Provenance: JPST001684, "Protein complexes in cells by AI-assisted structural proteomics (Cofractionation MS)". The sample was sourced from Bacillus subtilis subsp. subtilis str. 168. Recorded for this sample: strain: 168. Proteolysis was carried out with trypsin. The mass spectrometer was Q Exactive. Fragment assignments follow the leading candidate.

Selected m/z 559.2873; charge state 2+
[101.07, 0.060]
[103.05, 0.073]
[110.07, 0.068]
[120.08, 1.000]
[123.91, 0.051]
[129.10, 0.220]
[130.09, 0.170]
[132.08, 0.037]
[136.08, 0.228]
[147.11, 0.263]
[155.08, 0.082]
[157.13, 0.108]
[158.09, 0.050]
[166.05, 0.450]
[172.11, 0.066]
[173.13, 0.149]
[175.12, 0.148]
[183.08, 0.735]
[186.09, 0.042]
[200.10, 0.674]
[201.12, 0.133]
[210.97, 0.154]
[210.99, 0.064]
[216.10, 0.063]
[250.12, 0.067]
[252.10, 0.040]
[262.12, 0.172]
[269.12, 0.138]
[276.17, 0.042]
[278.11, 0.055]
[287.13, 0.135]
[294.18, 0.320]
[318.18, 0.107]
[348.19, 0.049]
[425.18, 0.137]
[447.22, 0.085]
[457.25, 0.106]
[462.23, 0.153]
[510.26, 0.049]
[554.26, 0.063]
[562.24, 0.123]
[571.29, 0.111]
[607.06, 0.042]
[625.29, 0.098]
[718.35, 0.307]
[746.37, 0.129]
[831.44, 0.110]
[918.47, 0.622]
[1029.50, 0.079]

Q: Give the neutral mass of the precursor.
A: 1116.560 Da, obtained as 2 × (m/z − 1.00728).

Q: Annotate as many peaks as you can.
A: 147.11 y1; 294.18 y2; 457.25 y3; 571.29 y4; 718.35 y5; 831.44 y6; 918.47 y7; 200.10 b2; 287.13 b3; 129.10 y1-H2O; 130.09 y1-NH3; 276.17 y2-H2O; 554.26 y4-NH3; 1029.50 y8-NH3; 183.08 b2-NH3; 269.12 b3-H2O; 172.11 a2; 173.13 int(SL-CO); 201.12 int(SL); 216.10 int(QS); 250.12 int(NY-CO); 262.12 int(FN); 278.11 int(NY); 348.19 int(SLF); 425.18 int(FNY); 462.23 int(SLFN); 101.07 imm Q; 120.08 imm F; 136.08 imm Y

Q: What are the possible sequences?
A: AQSLFNYFK, probability 0.99

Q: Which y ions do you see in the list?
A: y1, y2, y3, y4, y5, y6 and y7.

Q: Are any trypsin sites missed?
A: No site was missed.

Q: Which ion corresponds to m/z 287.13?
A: m/z 287.13 = b3; the first 3 residues (AQS), charge 1+.

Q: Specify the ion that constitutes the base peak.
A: m/z 120.08 is due to imm F, that is, the immonium ion of phenylalanine.